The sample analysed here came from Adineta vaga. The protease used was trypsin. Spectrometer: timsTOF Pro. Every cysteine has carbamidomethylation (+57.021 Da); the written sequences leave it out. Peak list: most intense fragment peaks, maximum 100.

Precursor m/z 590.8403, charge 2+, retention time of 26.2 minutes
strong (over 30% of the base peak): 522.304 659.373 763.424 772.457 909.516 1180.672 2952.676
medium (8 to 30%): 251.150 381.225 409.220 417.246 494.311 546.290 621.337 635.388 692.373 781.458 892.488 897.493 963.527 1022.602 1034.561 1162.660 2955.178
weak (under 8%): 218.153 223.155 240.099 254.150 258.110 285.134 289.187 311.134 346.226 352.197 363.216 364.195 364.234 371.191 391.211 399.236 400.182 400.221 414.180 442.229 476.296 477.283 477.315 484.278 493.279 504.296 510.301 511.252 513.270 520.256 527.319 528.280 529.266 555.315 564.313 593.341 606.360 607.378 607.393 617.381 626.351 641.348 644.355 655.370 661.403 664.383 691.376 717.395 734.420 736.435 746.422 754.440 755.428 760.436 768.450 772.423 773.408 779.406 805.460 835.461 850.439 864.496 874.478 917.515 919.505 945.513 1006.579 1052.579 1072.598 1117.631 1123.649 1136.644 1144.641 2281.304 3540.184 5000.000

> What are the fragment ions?
y2 = 218.153, y3 = 289.187, y4 = 417.246, y5 = 546.290, y6 = 659.373, y7 = 772.457, y8 = 909.516, y9 = 1022.602, y10 = 1123.649, b4 = 409.220, b5 = 522.304, b6 = 635.388, b8 = 892.488, b9 = 963.527, b10 = 1034.561, y4-H2O = 399.236, y4-NH3 = 400.221, y5-H2O = 528.280, y5-NH3 = 529.266, y7-H2O = 754.440, y7-NH3 = 755.428, b3-H2O = 254.150, b4-H2O = 391.211, b5-H2O = 504.296, b6-H2O = 617.381, b7-H2O = 746.422, b8-H2O = 874.478, b9-H2O = 945.513, a4 = 381.225, a5 = 494.311, a6 = 607.393, a8 = 864.496, p = 1180.672, internal LH-CO = 223.155, internal EQ-H2O = 240.099, internal LH = 251.150, internal EQ = 258.110, internal TLH = 352.197, internal LHL = 364.234, internal IEQ = 371.191, internal EQAA = 400.182, internal IEQA = 442.229, internal LHLI = 477.315, internal LIEQ = 484.278, internal HLIE = 493.279

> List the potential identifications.
GTLHLIEQAAK
ID confidence: confident, 99%
Other candidates: none